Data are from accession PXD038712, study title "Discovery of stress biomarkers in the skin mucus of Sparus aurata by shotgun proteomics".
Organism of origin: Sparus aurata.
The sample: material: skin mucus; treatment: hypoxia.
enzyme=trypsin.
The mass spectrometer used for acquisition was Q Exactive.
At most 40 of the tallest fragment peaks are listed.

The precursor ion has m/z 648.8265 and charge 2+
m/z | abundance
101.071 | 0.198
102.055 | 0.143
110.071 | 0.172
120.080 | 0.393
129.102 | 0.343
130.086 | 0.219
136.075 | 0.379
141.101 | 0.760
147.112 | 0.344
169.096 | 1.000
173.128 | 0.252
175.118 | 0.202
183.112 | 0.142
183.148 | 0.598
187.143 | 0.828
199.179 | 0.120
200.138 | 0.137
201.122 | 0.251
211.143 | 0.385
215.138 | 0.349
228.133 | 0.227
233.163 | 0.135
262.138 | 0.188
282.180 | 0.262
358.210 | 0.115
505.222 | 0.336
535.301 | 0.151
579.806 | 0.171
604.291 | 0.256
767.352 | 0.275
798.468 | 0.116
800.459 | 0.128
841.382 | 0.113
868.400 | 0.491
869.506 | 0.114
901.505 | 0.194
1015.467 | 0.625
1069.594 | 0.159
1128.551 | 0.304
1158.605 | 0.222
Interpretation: APLFTYVNEDK (0.99)
Calculated mass: 1295.6398 Da
Precursor error: -1.0 ppm
Bond coverage: 8 of 10
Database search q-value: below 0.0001
Organism: Sparus aurata
Peak identities: imm(E) = 102.06; imm(F) = 120.08; y1-H2O = 129.10; y1-NH3 = 130.09; imm(Y) = 136.08; a2 = 141.10; y1 = 147.11; b2 = 169.10; int. PL-CO = 183.15; int. PL = 211.14; y2 = 262.14; b3 = 282.18; int. PLF = 358.21; y4 = 505.22; y5 = 604.29; y6 = 767.35; y7 = 868.40; y8 = 1015.47; y9 = 1128.55